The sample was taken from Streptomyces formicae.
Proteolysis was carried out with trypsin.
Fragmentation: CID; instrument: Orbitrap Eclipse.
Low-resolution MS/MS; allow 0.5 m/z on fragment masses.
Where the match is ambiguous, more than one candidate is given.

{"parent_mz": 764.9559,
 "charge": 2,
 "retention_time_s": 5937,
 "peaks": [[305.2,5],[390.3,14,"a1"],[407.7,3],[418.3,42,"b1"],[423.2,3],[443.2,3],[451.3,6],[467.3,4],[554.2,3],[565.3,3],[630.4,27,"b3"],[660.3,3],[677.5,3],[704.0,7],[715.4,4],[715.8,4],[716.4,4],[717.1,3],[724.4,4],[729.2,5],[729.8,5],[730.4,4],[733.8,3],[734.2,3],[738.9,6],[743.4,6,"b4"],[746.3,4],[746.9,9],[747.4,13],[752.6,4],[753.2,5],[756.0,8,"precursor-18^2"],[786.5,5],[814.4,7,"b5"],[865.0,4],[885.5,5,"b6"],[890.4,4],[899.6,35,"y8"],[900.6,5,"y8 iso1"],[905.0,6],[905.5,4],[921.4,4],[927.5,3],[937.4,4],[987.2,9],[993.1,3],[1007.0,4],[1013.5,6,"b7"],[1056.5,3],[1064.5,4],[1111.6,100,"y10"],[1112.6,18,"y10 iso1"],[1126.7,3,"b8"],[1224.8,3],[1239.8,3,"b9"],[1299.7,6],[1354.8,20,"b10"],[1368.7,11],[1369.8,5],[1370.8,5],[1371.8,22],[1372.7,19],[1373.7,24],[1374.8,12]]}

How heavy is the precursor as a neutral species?
Taking the proton mass 1.00728 off the m/z and then multiplying by 2 gives 1527.897 Da.

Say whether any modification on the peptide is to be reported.
Yes, the peptide carries a TMTpro tag on the N-terminus.

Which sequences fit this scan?
(tmtpro)-LPDLAAQLLDR
Est. probability: 0.99